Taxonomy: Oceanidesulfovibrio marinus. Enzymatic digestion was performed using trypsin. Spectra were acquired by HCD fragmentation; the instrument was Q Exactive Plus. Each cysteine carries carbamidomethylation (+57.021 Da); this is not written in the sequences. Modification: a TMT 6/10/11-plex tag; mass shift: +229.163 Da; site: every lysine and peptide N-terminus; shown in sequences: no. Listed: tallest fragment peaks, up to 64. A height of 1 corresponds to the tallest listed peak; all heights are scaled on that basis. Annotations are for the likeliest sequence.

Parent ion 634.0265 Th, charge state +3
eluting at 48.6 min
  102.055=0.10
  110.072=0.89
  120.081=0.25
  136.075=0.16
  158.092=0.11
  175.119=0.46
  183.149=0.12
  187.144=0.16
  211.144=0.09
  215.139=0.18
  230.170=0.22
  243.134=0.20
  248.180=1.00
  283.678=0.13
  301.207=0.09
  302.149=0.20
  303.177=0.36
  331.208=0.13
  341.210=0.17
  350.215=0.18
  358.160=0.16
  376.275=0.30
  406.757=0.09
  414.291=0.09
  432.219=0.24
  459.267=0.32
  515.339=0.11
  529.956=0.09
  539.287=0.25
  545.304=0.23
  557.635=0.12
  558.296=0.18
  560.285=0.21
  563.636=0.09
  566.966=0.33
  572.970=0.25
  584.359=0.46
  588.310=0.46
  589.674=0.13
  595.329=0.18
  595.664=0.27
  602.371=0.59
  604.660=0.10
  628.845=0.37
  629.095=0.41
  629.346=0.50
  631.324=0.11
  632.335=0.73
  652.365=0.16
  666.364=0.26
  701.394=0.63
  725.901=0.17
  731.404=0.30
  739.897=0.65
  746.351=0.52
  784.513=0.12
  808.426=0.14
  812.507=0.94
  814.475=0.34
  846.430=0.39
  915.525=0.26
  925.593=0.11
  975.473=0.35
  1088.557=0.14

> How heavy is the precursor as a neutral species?
By the relation M = (m/z − 1.00728) × 3, M is 1899.058 Da.

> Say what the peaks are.
102.055 = immonium E; 158.092 = y1-NH3; 175.119 = y1; 230.170 = tag ion; 301.207 = b1; 303.177 = y3; 358.160 = internal LED; 414.291 = b2; 432.219 = y4; 515.339 = b3; 545.304 = y5; 584.359 = b4-H2O; 602.371 = b4; 632.335 = y6; 731.404 = y7; 784.513 = a6; 812.507 = b6; 846.430 = y8; 925.593 = b7; 975.473 = y9; 1088.557 = y10

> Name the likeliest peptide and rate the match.
AITSPLLEDVSIEGAR
Reliability: secure
Alternatives: none close

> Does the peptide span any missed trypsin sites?
There are none.

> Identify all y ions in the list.
y1, y3, y4, y5, y6, y7, y8, y9 and y10.